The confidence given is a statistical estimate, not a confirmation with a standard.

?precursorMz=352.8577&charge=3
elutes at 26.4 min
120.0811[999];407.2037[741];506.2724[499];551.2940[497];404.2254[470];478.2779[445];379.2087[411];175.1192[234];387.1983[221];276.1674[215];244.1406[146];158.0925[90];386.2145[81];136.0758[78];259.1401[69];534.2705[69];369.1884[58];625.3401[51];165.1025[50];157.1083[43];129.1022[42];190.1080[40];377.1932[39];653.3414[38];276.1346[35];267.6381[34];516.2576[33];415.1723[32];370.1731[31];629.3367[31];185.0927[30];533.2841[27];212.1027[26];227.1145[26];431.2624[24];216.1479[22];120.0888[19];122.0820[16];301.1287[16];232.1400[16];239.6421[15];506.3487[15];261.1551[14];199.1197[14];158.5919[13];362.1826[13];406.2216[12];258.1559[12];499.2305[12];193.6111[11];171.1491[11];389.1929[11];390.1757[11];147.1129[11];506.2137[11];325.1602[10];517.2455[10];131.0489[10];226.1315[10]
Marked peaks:
* 175.1192 = y1 +R
* 276.1674 = y2 +T
* 404.2254 = y3 +Q
* 551.2940 = y4 +F
* 244.1406 = b2 +RS
* 407.2037 = b3 +Y
* 506.2724 = b4 +V
* 653.3414 = b5 +F
* 157.1083 = y1-H2O
* 158.0925 = y1-NH3
* 258.1559 = y2-H2O
* 259.1401 = y2-NH3
* 386.2145 = y3-H2O
* 387.1983 = y3-NH3
* 193.6111 = y3-H2O++
* 533.2841 = y4-H2O
* 534.2705 = y4-NH3
* 267.6381 = y4-NH3++
* 226.1315 = b2-H2O
* 227.1145 = b2-NH3
* 389.1929 = b3-H2O
* 390.1757 = b3-NH3
* 216.1479 = a2
* 379.2087 = a3
* 478.2779 = a4
* 276.1346 = internal-FQ
* 120.0811 = Imm-F
* 136.0758 = Imm-Y
Top candidate: RSYVFQTR [secure, 99%]
Modifications: none
Formula: C47H73N15O13
Intensity explained: 88%
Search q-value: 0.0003
Protein match: Filensin (BFSP1, Q06002)
Position in protein: 4-11
Measured neutral mass: 1055.551 Da
Order not shown by the fragments: R1-S2

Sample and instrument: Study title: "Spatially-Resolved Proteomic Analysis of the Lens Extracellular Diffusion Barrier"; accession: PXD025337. Sample organism: Bos taurus. The peptides come from proteins digested with trypsin. The measurements used Q Exactive Plus as the mass spectrometer and HCD for fragmentation.